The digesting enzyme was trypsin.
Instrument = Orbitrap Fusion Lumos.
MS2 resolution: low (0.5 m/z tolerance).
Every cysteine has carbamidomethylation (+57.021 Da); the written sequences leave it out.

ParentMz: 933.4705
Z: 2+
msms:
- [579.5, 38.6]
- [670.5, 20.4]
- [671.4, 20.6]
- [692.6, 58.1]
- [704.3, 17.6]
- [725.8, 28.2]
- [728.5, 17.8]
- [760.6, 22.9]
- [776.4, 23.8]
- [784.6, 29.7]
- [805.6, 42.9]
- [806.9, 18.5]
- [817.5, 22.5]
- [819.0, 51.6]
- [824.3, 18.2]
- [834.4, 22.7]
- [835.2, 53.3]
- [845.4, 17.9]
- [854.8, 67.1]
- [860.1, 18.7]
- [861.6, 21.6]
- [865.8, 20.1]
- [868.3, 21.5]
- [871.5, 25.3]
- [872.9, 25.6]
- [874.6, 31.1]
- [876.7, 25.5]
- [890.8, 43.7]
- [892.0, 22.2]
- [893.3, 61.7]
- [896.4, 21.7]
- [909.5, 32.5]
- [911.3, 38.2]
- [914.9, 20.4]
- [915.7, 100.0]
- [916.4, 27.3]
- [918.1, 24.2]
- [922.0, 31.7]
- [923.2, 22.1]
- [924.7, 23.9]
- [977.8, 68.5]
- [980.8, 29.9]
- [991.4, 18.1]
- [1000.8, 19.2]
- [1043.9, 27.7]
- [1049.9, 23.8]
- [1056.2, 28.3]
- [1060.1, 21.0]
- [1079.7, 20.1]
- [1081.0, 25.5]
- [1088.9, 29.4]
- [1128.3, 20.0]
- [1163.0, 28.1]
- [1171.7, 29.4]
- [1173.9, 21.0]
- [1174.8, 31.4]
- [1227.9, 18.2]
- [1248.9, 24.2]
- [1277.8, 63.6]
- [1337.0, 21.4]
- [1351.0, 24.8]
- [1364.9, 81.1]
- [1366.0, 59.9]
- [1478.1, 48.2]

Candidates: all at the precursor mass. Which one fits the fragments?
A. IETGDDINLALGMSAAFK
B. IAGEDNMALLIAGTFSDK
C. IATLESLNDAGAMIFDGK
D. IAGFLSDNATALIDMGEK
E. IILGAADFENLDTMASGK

D

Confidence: 0.99
Identified fragments:
ion	m/z
y5	579.5
y6	692.6
y7	805.6
a9	861.6
y8	876.7
parent-H2O²⁺	924.7
y9	977.8
b12	1174.8
y12	1277.8
y13	1364.9
y13 isotope	1366.0
y14	1478.1